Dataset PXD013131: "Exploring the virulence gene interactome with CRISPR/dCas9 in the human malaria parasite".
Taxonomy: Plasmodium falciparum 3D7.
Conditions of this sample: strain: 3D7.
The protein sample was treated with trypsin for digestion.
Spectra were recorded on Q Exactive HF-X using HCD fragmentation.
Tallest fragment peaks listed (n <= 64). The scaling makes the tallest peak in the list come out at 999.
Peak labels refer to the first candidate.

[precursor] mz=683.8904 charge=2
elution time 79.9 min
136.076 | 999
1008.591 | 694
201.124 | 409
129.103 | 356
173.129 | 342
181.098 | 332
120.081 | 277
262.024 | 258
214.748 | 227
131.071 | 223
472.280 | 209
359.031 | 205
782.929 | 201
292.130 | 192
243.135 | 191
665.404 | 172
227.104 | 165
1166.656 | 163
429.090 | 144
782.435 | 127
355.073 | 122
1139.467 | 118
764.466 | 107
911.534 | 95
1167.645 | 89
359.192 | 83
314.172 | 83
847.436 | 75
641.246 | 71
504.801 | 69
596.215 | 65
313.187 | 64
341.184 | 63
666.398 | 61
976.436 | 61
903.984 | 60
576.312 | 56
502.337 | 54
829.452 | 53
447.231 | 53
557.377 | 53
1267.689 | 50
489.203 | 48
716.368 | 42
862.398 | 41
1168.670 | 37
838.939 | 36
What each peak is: 502.337 (y(4)), 665.404 (y(5)), 764.466 (y(6)), 911.534 (y(7)), 1008.591 (y(8)), 504.801 (y(8)²⁺), 1166.656 (y(10)), 1267.689 (y(11)), 201.124 (b(2)), 359.192 (b(4)), 341.184 (b(4)-H2O), 847.436 (b(8)-H2O), 173.129 (a(2)), 120.081 (imm(F)), 136.076 (imm(Y))
Matches:
- VTGTPFVYLLTR, very high
Molecular formula: C65H103N15O17; Mass error: +0.4 ppm; Matched intensity: 47%; Bonds covered: 7 of 11; Source protein: DNA polymerase (PF3D7_1017000, Q7KQL4); Location: 532-543; Measured neutral mass: 1365.766 Da; Stretches of unproven order: G3-T4, L9-R12